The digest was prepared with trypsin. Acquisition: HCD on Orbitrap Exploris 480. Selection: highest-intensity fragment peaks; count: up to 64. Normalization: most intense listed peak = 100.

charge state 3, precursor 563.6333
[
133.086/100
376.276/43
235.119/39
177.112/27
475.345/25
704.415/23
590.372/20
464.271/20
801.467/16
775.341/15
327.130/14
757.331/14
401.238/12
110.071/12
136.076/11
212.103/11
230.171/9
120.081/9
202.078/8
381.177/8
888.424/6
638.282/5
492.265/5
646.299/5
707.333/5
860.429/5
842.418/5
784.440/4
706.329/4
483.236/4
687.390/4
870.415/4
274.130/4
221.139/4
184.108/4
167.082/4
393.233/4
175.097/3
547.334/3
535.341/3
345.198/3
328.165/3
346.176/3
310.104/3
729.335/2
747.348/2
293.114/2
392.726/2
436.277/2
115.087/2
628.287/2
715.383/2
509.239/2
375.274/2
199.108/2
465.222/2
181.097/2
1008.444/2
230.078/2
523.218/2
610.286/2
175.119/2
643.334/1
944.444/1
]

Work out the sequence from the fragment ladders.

For precursor m/z 563.6333 and charge 3+: neutral mass 1687.878 Da.

y ions, from the C-terminus, starting at water plus a proton (19.018):
y1 376.276: +357.258 = K(+229.16)
y2 475.345: +99.069 = V
y3 590.372: +115.027 = D
y4 704.415: +114.043 = N
y5 801.467: +97.052 = P
Interval from the last y ion to the full peptide (MH+): 887.42 = unidentified residues

b ladder, read from the N-terminal end, beginning with a proton (1.007):
b2 235.119: +234.112 = a gap that could be A + Y, or F + S, or H + P
b4 483.236: +248.117 = a gap that could be F + T
b5 646.299: +163.063 = Y
b6 775.341: +129.042 = E
b7 888.424: +113.083 = L/I

That gives [gap 234.112][gap 248.117]YELPNDVK[TMT6plex]; these steps do not settle the rest. L stands for leucine or isoleucine, which have the same mass.

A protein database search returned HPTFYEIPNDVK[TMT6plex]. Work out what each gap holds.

- HP: calculated 234.112, observed 234.112
- TF: calculated 248.116, observed 248.117
The whole peptide comes to 1687.877 Da, against 1687.878 measured.

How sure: 99%
Peak labels: 376.276: y1, 235.119: b2, 475.345: y2, 704.415: y4, 590.372: y3, 801.467: y5, 775.341: b6, 327.130: internal-PND, 757.331: b6-H2O, 401.238: y5(2+), 110.071: imm. H, 136.076: imm. Y, 212.103: internal-PN, 230.171: intact tag, 120.081: imm. F, 888.424: b7, 638.282: internal-PTFYE, 646.299: b5, 860.429: a7, 784.440: y5-NH3, 483.236: b4, 687.390: y4-NH3, 870.415: b7-H2O, 184.108: internal-PN-CO, 328.165: internal-PTF-H2O, 346.176: internal-PTF, 747.348: a6, 293.114: internal-YE, 392.726: y5-NH3(2+), 628.287: b5-H2O, 509.239: internal-PTFY, 199.108: internal-PT, 465.222: b4-H2O, 181.097: internal-PT-H2O, 230.078: internal-ND